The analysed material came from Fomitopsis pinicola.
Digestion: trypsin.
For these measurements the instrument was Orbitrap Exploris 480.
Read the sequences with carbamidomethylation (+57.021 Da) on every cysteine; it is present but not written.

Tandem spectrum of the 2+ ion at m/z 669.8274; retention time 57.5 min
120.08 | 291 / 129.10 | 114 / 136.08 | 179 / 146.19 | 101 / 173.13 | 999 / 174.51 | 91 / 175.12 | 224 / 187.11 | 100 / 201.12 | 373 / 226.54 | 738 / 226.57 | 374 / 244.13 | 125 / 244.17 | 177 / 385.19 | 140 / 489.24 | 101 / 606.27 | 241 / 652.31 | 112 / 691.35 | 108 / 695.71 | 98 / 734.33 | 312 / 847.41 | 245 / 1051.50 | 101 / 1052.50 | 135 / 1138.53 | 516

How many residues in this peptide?
Peptide length = 12 residues.

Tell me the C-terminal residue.
That is arginine (R).

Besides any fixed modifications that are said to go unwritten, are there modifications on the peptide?
No modification to report.

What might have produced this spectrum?
1. TVSGFLQGMQDR (confidence 99%)

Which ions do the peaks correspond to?
175.12 is y1; 606.27 is y5; 734.33 is y6; 847.41 is y7; 1051.50 is y9; 1138.53 is y10; 201.12 is b2; 489.24 is y8-NH3^2; 173.13 is a2; 187.11 is internal VS; 120.08 is Imm-F

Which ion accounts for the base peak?
The peak at m/z 173.13 is a2: the first 2 residues (TV), charge 1+, minus CO.